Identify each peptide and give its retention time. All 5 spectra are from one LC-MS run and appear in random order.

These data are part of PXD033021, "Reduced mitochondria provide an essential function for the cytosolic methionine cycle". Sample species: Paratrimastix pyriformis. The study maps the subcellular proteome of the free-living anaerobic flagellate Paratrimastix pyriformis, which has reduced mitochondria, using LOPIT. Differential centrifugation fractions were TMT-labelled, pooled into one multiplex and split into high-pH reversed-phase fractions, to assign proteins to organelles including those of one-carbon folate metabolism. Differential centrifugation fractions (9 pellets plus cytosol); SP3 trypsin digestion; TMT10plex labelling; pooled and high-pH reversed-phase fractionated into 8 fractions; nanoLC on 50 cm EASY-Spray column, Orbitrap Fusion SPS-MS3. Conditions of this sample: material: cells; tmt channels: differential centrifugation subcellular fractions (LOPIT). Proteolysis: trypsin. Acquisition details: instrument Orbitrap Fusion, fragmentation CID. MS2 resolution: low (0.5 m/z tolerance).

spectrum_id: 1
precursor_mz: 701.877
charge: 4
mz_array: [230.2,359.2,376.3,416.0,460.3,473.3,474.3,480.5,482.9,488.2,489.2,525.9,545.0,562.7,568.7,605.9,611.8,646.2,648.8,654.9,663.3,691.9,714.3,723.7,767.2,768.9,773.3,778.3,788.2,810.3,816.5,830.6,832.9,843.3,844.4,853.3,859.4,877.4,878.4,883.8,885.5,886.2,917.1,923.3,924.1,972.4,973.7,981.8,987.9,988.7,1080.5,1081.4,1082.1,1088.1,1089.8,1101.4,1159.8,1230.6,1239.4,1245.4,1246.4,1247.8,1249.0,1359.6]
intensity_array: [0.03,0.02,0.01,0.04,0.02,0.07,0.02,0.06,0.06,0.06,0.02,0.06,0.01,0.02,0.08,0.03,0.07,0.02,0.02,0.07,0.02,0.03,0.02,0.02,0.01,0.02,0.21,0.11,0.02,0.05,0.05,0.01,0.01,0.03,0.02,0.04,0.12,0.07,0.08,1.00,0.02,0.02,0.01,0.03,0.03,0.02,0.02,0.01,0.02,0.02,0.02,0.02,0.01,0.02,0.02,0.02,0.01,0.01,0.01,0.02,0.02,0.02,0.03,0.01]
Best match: [+229.1629]-EEPEEEEEEK[+229.1629]EEK[+229.1629]PK[+229.1629]
Estimated confidence: 99%
Fragment assignments:
416.0,y3++
473.3,y2+
474.3,y2+ M+1
480.5,y4++
488.2,b2+
489.2,b2+ M+1
525.9,y7+++
568.7,y8+++
611.8,y9+++
654.9,y10+++
714.3,b4+
773.3,y13+++
778.3,b13+++
843.3,b5+
844.4,b5+ M+1
859.4,b10++
923.3,b11++
972.4,b6+
987.9,b12++
1101.4,b7+
Retention time: 57.3 min

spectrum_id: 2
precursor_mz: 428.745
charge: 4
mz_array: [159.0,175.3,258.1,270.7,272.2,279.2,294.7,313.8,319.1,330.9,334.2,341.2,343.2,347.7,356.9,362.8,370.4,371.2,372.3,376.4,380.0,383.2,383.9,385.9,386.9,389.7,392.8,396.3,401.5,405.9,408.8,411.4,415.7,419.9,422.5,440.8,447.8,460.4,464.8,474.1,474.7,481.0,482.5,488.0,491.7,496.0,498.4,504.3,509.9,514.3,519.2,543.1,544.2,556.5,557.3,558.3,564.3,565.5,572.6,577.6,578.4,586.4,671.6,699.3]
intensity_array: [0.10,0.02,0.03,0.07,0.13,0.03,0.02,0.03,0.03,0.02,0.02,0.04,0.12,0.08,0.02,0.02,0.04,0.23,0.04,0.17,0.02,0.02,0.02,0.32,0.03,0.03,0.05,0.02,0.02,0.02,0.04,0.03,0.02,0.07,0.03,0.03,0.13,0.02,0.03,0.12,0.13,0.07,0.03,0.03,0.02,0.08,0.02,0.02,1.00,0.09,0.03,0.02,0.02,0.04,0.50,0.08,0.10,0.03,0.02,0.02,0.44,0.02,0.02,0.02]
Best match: [+229.1629]-RLADVYAHWVPR
Estimated confidence: 99%
Fragment assignments:
159.0,W immonium
272.2,y2+
343.2,b4++ or y8+++
347.7,y5++
371.2,y3+
372.3,y3+ M+1
383.2,y6++
385.9,b8+++
464.8,y7++
474.7,b6++
509.9,b7++
514.3,y8++
557.3,y4+
558.3,y4+ M+1
578.4,b8++
Retention time: 84.8 min

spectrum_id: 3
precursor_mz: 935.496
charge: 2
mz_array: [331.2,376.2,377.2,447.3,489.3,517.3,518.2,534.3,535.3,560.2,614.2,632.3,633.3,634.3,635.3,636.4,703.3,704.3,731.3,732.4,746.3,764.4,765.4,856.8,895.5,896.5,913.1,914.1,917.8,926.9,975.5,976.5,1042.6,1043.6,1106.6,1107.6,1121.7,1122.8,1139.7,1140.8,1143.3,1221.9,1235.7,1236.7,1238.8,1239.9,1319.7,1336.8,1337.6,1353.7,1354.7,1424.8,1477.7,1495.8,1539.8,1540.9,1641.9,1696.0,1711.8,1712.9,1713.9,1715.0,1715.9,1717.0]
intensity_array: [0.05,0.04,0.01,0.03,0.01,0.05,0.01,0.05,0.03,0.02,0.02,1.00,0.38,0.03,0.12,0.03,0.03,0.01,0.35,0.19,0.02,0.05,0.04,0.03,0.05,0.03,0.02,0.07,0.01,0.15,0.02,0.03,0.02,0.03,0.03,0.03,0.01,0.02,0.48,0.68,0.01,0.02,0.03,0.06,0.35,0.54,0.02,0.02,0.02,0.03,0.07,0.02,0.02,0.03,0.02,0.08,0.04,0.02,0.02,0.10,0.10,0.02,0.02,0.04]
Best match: [+229.1629]-TWDVPFMETSAK[+229.1629]
Estimated confidence: 99%
Fragment assignments:
331.2,b1+
376.2,y1+
377.2,y1+ M+1
447.3,y2+
534.3,y3+
632.3,b3+
633.3,b3+ M+1
635.3,y4+
636.4,y4+ M+1
703.3,a4+
731.3,b4+
732.4,b4+ M+1
764.4,y5+
895.5,y6+
896.5,y6+ M+1
975.5,b6+
1042.6,y7+
1106.6,b7+
1139.7,y8+
1235.7,b8+
1238.8,y9+
1353.7,y10+
Retention time: 125.0 min

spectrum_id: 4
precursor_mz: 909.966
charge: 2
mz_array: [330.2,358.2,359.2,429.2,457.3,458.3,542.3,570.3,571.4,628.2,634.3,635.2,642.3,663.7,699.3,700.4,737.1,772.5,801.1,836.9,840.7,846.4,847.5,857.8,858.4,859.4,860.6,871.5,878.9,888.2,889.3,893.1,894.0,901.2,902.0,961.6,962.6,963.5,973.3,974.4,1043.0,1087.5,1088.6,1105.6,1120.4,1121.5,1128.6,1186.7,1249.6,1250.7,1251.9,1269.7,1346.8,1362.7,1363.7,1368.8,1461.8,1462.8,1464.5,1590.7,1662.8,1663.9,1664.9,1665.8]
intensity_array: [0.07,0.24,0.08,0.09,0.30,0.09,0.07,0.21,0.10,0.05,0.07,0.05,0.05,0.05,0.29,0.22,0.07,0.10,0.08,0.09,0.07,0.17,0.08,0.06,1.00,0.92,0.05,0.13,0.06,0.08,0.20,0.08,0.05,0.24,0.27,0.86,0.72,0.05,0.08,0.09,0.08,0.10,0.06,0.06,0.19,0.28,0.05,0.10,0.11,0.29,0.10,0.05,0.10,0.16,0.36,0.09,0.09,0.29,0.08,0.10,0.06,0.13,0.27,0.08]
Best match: [+229.1629]-QVIEFDGSYVNYR
Estimated confidence: 99%
Fragment assignments:
330.2,a1+
358.2,b1+
359.2,b1+ M+1
429.2,a2+
457.3,b2+
458.3,b2+ M+1
542.3,a3+
570.3,b3+
571.4,b3+ M+1
699.3,b4+
846.4,b5+
847.5,b5+ M+1
858.4,y7+
901.2,precursor-H2O++
961.6,b6+
973.3,y8+
1087.5,b8-H2O+
1105.6,b8+
1120.4,y9+
1249.6,y10+
1250.7,b9-H2O+
1251.9,b9-H2O+ M+1
1362.7,y11+
1461.8,y12+
Retention time: 103.8 min

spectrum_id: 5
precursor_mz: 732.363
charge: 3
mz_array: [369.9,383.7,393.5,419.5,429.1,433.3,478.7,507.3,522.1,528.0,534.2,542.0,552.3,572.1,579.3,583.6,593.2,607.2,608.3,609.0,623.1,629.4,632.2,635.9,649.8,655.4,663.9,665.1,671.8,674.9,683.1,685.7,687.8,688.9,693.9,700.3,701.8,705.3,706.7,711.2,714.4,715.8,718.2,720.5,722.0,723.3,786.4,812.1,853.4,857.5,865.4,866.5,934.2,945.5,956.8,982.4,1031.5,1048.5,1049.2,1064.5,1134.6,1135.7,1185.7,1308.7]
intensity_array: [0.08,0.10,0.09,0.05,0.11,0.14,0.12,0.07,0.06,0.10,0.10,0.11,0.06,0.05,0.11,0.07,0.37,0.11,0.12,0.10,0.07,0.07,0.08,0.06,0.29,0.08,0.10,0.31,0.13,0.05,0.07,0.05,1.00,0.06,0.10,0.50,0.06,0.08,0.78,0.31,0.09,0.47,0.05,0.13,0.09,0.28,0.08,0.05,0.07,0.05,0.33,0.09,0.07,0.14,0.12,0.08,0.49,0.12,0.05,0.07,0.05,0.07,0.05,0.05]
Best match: [+229.1629]-ASNAGGVAVSGLEMSQNSMR
Estimated confidence: 99%
Fragment assignments:
478.7,b9++
507.3,y4+
542.0,b11-H2O++
607.2,b12++
671.8,b13++
786.4,b7+
812.1,y16++
853.4,y7+
857.5,b8+
945.5,b18++
982.4,y8+
1134.6,y10-H2O+
Retention time: 88.6 min